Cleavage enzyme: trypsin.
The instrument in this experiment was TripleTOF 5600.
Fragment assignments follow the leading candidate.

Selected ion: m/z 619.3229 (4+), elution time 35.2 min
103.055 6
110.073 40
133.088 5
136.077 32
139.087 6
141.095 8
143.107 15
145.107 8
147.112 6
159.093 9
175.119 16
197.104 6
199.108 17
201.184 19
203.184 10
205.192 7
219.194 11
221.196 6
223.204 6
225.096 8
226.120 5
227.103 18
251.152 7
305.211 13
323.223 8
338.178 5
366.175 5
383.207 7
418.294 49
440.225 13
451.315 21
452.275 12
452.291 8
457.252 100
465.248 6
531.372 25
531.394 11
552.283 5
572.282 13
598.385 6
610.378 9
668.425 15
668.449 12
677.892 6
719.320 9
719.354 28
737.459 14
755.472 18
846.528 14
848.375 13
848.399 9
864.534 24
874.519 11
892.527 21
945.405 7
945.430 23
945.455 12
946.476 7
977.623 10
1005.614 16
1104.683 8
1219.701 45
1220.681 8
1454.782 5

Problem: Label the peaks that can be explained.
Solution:
y(1)+: 175.12
y(4)+: 457.25
y(5)+: 572.28
y(6)+: 719.35
y(7)+: 848.40
y(8)+: 945.43
b(1)+: 418.29
b(2)+: 531.37
b(3)+: 668.45
b(4)+: 755.47
b(5)+: 892.53
b(6)+: 1005.61
b(7)+: 1104.68
b(8)+: 1219.70
y(3)-NH3+: 383.21
y(4)-NH3+: 440.23
b(4)-H2O+: 737.46
b(5)-H2O+: 874.52
a(5)+: 864.53
a(6)+: 977.62
HS-CO internal: 197.10
PE-CO internal: 199.11
HS internal: 225.10
PQ internal: 226.12
PE internal: 227.10
LH internal: 251.15
HLVD internal: 465.25
immonium H: 110.07
immonium Y: 136.08
tag ion: 305.21

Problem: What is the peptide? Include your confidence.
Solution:
1. [+304.2054]-ILHSHLVDYFPEFDGPQR, confident